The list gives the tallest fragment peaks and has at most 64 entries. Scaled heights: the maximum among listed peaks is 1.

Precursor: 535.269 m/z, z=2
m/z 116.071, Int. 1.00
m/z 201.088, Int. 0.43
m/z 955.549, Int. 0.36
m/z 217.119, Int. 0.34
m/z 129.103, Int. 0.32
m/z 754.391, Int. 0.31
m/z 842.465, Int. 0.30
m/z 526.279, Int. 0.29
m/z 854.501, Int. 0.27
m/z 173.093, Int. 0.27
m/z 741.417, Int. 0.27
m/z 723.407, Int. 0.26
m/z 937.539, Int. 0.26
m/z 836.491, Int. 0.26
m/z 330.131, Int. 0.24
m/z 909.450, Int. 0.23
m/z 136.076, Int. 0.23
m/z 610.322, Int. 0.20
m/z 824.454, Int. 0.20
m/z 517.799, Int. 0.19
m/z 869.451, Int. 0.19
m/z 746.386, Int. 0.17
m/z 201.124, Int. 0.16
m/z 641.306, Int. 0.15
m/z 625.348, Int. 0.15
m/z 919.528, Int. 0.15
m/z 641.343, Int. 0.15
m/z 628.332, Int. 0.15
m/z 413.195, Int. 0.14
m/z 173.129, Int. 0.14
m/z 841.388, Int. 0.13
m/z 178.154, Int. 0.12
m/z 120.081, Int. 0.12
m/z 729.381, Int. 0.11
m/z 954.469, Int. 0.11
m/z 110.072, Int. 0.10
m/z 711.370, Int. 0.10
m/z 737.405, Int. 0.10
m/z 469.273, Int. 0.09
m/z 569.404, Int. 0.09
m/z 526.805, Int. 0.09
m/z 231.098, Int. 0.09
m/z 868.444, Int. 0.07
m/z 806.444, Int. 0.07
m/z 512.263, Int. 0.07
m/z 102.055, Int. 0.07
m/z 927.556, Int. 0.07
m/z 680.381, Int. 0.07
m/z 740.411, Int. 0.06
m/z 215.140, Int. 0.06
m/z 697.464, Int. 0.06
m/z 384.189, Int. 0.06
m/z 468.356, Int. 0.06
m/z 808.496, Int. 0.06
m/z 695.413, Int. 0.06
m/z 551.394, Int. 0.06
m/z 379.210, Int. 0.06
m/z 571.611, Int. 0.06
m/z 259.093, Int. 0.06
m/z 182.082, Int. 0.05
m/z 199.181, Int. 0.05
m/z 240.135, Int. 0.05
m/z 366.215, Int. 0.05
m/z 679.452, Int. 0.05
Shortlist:
- AEEVFQHIP [99%]
Modified residues: none
Intensity explained: 34%
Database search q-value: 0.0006
Protein match: Isoleucine--tRNA ligase, mitochondrial (IARS2, Q9NSE4)
Protein's organism: Homo sapiens
Order taken from the database: A1-E2, F5-Q6
Ions assigned: 116.071 (y1), 366.215 (y3), 641.343 (y5), 740.411 (y6), 869.451 (y7), 201.088 (b2), 330.131 (b3), 841.388 (b7), 954.469 (b8), 173.093 (a2), 379.210 (QHI internal), 413.195 (FQH internal), 512.263 (VFQH internal), 526.279 (FQHI internal), 102.055 (immonium E), 110.072 (immonium H), 120.081 (immonium F)

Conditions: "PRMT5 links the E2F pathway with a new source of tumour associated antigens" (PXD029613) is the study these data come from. The sample derives from Homo sapiens. Sample details: strain: HCT116; material: colon cancer cells. Protease: none. The instrument used was Orbitrap Fusion Lumos.